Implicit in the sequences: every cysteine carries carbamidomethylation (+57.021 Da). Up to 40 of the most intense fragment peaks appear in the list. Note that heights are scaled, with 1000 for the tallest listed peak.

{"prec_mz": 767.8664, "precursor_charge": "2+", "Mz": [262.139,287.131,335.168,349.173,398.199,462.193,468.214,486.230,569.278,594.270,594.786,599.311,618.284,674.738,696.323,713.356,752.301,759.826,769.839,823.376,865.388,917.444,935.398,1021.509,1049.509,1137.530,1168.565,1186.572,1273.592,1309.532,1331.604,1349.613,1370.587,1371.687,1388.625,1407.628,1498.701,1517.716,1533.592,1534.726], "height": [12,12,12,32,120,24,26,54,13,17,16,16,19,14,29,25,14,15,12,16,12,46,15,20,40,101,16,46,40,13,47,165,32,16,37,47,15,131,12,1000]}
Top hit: KGPN[Deamidated]GYGFNLHSDK (confidence 98%)
Error: -1.9 ppm
Intensity explained: 82%
Cleavages seen: 9 of 13
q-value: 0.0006
From protein: Na(+)/H(+) exchange regulatory cofactor NHE-RF1 (Nherf1, P70441)
Position in protein: 154-167
Order not shown by the fragments: K1-G2, P3-N4, G5-Y6, G7-F8
Assignments: 262.139: y_2, 349.173: y_3, 398.199: b_4, 468.214: y_4-H2O, 486.230: y_4, 569.278: y_10 2+, 599.311: y_5, 618.284: b_6, 696.323: y_6-NH3, 713.356: y_6, 917.444: y_8, 1021.509: a_10, 1049.509: b_10, 1137.530: y_10, 1168.565: b_11-H2O, 1186.572: b_11, 1273.592: b_12, 1331.604: y_12-H2O, 1349.613: y_12, 1370.587: b_13-H2O, 1388.625: b_13, 1534.726: precursor

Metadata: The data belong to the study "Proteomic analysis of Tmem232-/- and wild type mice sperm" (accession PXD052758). Derived from Mus musculus. Experimental condition: material: sperm from caudal epididymis; time: 8 weeks old; multiplexed genotypes: Tmem232 knockout and wild type. Digested with trypsin. What were the spectra measured on? timsTOF Pro. Multiply charged fragments may be listed at their singly charged m/z, since the data were charge-deconvoluted.